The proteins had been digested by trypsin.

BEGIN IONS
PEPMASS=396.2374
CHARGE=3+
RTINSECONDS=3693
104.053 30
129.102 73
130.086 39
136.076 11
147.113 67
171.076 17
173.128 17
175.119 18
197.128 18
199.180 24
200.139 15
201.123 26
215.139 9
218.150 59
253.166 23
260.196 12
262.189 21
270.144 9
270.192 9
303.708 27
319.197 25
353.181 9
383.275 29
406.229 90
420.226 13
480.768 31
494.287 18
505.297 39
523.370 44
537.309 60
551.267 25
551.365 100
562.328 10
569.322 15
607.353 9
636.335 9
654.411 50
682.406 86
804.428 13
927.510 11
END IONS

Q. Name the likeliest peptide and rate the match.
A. LLRPAMVSTAK
Confidence: 0.99

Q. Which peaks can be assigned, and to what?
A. 147.11: y1, 218.15: y2, 319.20: y3, 406.23: y4, 505.30: y5, 636.34: y6, 804.43: y8, 480.77: y9++, 537.31: y10++, 383.28: b3, 551.37: b5, 682.41: b6, 129.10: y1-H2O, 130.09: y1-NH3, 200.14: y2-H2O, 201.12: y2-NH3, 199.18: a2, 523.37: a5, 654.41: a6, 270.19: internal LR, 104.05: imm. M

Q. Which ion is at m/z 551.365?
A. The ion b5 accounts for m/z 551.365: the first 5 residues (LLRPA), charge 1+.

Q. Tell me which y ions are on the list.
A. y1, y2, y3, y4, y5, y6, y8, y9 and y10.

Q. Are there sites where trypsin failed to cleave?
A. Missed sites: 0.

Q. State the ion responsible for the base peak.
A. The ion b5 gives the peak at m/z 551.365; it corresponds to the first 5 residues (LLRPA), charge 1+.